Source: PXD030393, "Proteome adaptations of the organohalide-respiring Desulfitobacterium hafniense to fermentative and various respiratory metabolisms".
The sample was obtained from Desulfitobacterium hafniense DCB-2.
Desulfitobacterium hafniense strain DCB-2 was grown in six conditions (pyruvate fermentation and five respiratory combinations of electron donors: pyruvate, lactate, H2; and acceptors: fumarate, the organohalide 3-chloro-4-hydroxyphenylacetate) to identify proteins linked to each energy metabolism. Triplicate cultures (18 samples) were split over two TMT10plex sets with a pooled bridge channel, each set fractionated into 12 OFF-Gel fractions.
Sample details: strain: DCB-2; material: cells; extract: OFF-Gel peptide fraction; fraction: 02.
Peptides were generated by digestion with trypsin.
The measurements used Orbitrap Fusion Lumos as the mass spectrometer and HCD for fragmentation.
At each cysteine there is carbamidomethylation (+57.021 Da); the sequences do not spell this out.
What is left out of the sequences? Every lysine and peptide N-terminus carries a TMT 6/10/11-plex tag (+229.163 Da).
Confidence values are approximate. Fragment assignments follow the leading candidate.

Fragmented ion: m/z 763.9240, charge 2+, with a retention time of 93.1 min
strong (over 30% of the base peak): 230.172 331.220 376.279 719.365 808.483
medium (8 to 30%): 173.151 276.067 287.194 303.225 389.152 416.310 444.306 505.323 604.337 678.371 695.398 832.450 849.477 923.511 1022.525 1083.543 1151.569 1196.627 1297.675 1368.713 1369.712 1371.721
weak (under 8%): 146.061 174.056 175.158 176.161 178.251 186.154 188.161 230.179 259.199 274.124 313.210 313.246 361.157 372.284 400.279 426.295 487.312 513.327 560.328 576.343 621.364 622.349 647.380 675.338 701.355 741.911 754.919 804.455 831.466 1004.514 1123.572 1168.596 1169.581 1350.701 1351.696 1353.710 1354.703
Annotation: 376.279 = y1 +K; 505.323 = y2 +E; 695.398 = y3 +W[Trp->Kynurenin]; 808.483 = y4 +I; 923.511 = y5 +D; 1083.543 = y6 +C; 1196.627 = y7 +I; 331.220 = b1 +T; 444.306 = b2 +I; 604.337 = b3 +C; 719.365 = b4 +D; 832.450 = b5 +I; 1022.525 = b6 +W[Trp->Kynurenin]; 1151.569 = b7 +E; 487.312 = y2-H2O; 678.371 = y3-NH3; 426.295 = b2-H2O; 701.355 = b4-H2O; 1004.514 = b6-H2O; 303.225 = a1; 416.310 = a2; 576.343 = a3; 804.455 = a5; 1123.572 = a7; 754.919 = precursor-H2O++; 274.124 = internal IC; 276.067 = internal CD; 389.152 = internal ICD; 230.172 = whole tag
Candidate: TICDIW[Trp->Kynurenin]EK (highly likely, 90%)
Bonds covered: 7 of 7
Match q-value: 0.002
Species: Desulfitobacterium hafniense
Observed mass: 1525.833 Da
Order not shown by the fragments: none